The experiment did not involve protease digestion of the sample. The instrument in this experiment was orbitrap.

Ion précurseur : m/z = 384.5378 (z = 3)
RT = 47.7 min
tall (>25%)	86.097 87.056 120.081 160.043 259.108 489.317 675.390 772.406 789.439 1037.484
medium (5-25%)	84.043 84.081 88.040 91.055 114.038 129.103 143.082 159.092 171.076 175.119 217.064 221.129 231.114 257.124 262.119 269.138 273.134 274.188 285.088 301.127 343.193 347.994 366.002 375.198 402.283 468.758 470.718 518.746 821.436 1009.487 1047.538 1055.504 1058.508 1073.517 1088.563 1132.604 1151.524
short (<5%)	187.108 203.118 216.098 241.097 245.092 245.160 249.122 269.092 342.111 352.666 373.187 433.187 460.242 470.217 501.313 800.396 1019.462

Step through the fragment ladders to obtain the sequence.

The precursor's neutral mass is 1150.592 Da, given m/z 384.5378 and charge 3+.

y ladder, read from the C-terminal end, beginning with water plus a proton (19.018):
y1 175.119: +156.101 = R
y2 274.188: +99.069 = V
y3 402.283: +128.095 = K
y4 489.317: +87.034 = S
y5 675.390: +186.073 = W
y6 789.439: +114.049 = N
The gap from the last y ion to the whole peptide (MH+) is 362.16, which corresponds to residues left unassigned

The steps fix {362.16}NWSKVR, where a mass stands for residues that they leave open.

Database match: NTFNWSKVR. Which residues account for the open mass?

NTF weighs 362.159, for the gap of 362.16.
Total: 1150.588 Da calculated, 1150.592 Da from the precursor.

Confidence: 0.99
Peaks accounted for: 175.119 y1; 274.188 y2; 402.283 y3; 489.317 y4; 245.160 y4++; 675.390 y5; 789.439 y6; 468.758 y7++; 216.098 b2; 772.406 y6-NH3; 460.242 y7-NH3++; 87.056 a1; 84.081 imm(K-NH3); 120.081 imm(F); 159.092 imm(W)